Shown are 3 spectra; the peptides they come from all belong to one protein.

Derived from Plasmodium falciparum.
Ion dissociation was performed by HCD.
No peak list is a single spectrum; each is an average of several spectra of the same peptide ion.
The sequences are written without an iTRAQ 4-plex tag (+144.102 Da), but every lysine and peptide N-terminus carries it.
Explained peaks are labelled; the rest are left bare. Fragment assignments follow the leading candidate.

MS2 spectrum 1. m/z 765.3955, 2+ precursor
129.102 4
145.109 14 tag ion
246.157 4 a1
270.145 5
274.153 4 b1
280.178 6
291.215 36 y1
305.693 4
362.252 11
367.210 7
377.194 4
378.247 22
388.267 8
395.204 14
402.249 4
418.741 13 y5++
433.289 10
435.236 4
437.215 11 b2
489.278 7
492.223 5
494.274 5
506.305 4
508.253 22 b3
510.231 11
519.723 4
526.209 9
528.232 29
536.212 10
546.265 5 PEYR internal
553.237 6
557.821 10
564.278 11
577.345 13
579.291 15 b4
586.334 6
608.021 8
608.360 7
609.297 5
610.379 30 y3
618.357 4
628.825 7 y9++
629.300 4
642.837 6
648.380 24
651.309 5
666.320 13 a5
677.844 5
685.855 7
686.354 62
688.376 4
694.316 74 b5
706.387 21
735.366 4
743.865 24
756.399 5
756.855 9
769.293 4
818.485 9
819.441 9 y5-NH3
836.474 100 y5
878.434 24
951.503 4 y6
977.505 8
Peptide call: EYAADPEYRK
Estimated confidence: 0.99

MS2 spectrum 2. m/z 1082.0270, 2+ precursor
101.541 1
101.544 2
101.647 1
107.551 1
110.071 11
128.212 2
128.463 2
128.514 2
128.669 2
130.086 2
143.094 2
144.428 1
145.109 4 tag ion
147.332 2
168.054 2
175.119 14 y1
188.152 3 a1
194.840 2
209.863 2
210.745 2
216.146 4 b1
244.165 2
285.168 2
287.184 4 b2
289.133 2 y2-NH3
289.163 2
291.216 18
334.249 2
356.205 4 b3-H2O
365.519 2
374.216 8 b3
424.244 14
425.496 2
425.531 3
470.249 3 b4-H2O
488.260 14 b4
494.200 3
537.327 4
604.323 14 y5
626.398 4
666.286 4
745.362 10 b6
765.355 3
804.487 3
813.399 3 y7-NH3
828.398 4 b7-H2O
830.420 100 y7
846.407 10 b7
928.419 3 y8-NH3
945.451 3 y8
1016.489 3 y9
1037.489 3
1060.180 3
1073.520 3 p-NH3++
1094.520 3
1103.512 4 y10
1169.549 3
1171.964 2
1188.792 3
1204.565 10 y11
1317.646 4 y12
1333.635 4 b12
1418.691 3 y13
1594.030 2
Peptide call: AASNQETLTSADPEGQIMR
Estimated confidence: 0.99

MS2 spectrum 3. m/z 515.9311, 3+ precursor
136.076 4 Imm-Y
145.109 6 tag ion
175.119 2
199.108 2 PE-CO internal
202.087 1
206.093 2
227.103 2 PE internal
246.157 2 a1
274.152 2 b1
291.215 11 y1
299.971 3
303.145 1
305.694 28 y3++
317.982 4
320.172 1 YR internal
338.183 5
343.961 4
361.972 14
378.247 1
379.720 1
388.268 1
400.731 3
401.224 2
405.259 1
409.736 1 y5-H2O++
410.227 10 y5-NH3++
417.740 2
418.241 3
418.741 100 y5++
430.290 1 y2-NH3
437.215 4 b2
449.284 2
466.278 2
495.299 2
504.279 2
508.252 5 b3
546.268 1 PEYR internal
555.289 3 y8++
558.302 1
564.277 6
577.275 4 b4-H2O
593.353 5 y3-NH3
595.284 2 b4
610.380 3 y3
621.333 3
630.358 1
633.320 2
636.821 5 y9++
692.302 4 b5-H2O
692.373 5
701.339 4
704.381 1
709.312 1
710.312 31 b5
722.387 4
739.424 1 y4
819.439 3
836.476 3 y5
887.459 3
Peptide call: EYASDPEYRK
Estimated confidence: 0.99

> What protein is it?
Glycophorin-binding protein 130 (GBP130, Q8I6U8).

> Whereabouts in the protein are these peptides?
AASNQETLTSADPEGQIMR (219-237), EYAADPEYRK (238-247), EYASDPEYRK (288-297).

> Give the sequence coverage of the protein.
The peptides include 39 of the 824 residues of the protein (5%).